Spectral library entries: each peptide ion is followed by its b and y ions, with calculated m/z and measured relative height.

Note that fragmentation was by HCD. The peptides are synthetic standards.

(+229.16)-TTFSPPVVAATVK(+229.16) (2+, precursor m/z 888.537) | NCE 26
331.218	20	b1
376.276	37	y1
432.266	19	b2
475.344	11	y2
555.858	29	y9(2+)
576.392	17	y3
579.334	35	b3
647.429	14	y4
666.366	100	b4
718.466	20	y5
763.419	2	b5
817.534	12	y6
860.472	1	b6
916.603	2	y7
959.540	11	b7
1013.656	12	y8
1058.608	12	b8
1110.708	72	y9
1129.646	8	b9
1197.740	23	y10
1200.683	7	b10
1301.730	5	b11
1344.809	9	y11
1400.799	7	b12
1445.857	8	y12

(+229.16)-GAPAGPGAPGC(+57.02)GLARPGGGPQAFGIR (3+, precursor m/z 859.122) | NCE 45
120.081	14	imm(F)
175.119	61	y1
287.192	100	b1
288.203	10	y2
345.224	10	y3
358.229	93	b2
423.235	28	y8(2+)
455.282	11	b3
480.257	1	y10(2+)
492.293	8	y4
526.319	32	b4
528.783	1	y11(2+)
563.330	9	y5
583.340	74	b5
606.833	1	y12(2+)
680.393	2	b6
691.389	2	y6
727.405	2	y15(2+)
737.414	28	b7
788.441	7	y7
807.420	2	y16(2+)
808.451	20	b8
835.931	1	y17(2+)
845.463	5	y8
884.457	5	y18(2+)
894.462	2	b19(2+)
902.484	6	y9
919.976	1	y19(2+)
948.487	1	y20(2+)
959.506	9	y10
962.526	2	b10
997.013	1	y21(2+)
1025.524	2	y22(2+)
1056.558	45	y11
1109.569	3	y24(2+)
1179.578	3	b12

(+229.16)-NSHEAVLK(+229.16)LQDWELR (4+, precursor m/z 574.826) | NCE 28
175.119	8	y1
284.656	50	b3(2+)
288.203	23	y2
344.213	3	b1
349.177	100	b4(2+)
384.696	88	b5(2+)
417.246	2	y3
431.245	10	b2
434.230	37	b6(2+)
446.603	53	b8(3+)
484.298	14	b9(3+)
490.772	7	b7(2+)
510.306	3	y10(3+)
526.984	11	b10(3+)
565.326	28	b11(3+)
568.304	20	b3
577.000	3	y12(3+)
603.325	22	y4
622.686	2	y13(3+)
627.353	3	b12(3+)
658.880	27	y8(2+)
669.401	5	b8(2+)
670.367	9	b13(3+)
697.347	2	b4
708.061	1	b14(3+)
715.422	44	y9(2+)
718.352	15	y5
725.943	2	b9(2+)
764.956	29	y10(2+)
768.384	2	b5
800.475	55	y11(2+)
846.410	9	y6
864.996	22	y12(2+)
867.452	1	b6
959.495	7	y7

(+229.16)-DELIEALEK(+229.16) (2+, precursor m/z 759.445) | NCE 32
345.197	58	b1
376.276	100	y1
474.240	86	b2
505.318	54	y2
587.324	91	b3
618.402	49	y3
689.440	81	y4
700.408	85	b4
818.482	84	y5
829.450	75	b5
900.488	50	b6
931.566	51	y6
1013.572	34	b7
1044.650	33	y7
1142.614	35	b8
1173.693	22	y8

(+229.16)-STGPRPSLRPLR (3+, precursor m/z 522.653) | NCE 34
175.119	37	y1
317.202	4	b1
364.716	100	b5(2+)
385.256	13	y3
413.243	2	b6(2+)
418.250	11	b2
419.767	11	y7(2+)
475.271	37	b3
574.854	4	y10(2+)
591.351	13	b9(2+)
625.378	7	y11(2+)
639.878	4	b10(2+)
696.420	41	b11(2+)
838.526	26	y7

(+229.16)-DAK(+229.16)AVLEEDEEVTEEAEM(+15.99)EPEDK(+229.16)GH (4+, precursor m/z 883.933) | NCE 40
156.077	27	y1
213.098	5	y2
285.682	3	y3(2+)
343.195	5	y4(2+)
345.197	13	b1
387.250	7	b3(2+)
407.716	2	y5(2+)
416.234	3	b2
422.768	11	b4(2+)
456.243	25	y6(2+)
472.302	27	b5(2+)
528.845	23	b6(2+)
570.356	17	y3
593.366	26	b7(2+)
657.887	19	b8(2+)
685.383	8	y4
715.401	75	b9(2+)
773.492	2	b3
779.922	57	b10(2+)
814.426	5	y5
844.443	100	b11(2+)
893.977	21	b12(2+)
911.478	38	y6
943.598	6	b5
944.501	7	b13(2+)
1009.023	6	b14(2+)
1040.521	6	y7
1056.682	3	b6
1073.544	6	b15(2+)

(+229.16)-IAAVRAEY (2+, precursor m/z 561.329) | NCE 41
182.081	26	y1
311.124	2	y2
343.254	37	b1
370.753	37	b5(2+)
406.271	6	b6(2+)
414.291	37	b2
470.793	17	b7(2+)
485.328	100	b3
538.262	5	y4
584.397	36	b4
637.330	4	y5
708.367	9	y6
779.405	34	y7

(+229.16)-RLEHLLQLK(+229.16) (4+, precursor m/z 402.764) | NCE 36
255.824	4	b4(3+)
314.703	30	b3(2+)
376.276	61	y1
383.232	100	b4(2+)
386.271	2	b1
439.774	59	b5(2+)
489.360	34	y2
496.316	21	b6(2+)
499.355	1	b2
560.345	5	b7(2+)
617.418	8	y3
628.398	8	b3
765.457	16	b4
878.541	2	b5

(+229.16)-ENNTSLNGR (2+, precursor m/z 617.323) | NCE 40
175.119	100	y1
232.140	12	y2
359.213	30	b1
459.267	12	y4
473.256	19	b2
546.299	13	y5
587.299	19	b3
647.347	13	y6
688.346	21	b4
761.390	11	y7
775.378	46	b5
875.433	30	y8
888.462	13	b6

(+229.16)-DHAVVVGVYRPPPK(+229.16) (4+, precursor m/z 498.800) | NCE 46
237.168	2	y2(2+)
241.632	78	b2(2+)
277.150	37	b3(2+)
285.694	10	y3(2+)
326.684	8	b4(2+)
334.221	7	y4(2+)
345.197	54	b1
376.276	24	y1
454.264	25	b7(2+)
473.328	29	y2
482.256	100	b2
493.803	2	y6(2+)
507.291	1	b12(3+)
543.337	3	y7(2+)
553.293	55	b3
570.381	27	y3
571.848	17	y8(2+)
621.382	11	y9(2+)
652.362	13	b4
667.434	22	y4
670.916	6	y10(2+)
751.430	1	b5

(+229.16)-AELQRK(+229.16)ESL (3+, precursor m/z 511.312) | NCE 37
132.102	16	y1
219.134	20	y2
301.207	29	b1
414.250	14	b5(2+)
430.250	100	b2
495.301	20	y6(2+)
543.334	58	b3
551.843	50	y7(2+)
616.364	19	y8(2+)
671.393	19	b4
705.434	28	y4
827.494	6	b5

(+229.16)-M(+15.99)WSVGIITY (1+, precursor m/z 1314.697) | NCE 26
377.206	12	b1
563.285	16	b2
650.317	24	b3
749.385	51	b4
806.407	33	b5
919.491	97	b6
938.498	5	y8
1032.575	100	b7
1133.623	53	b8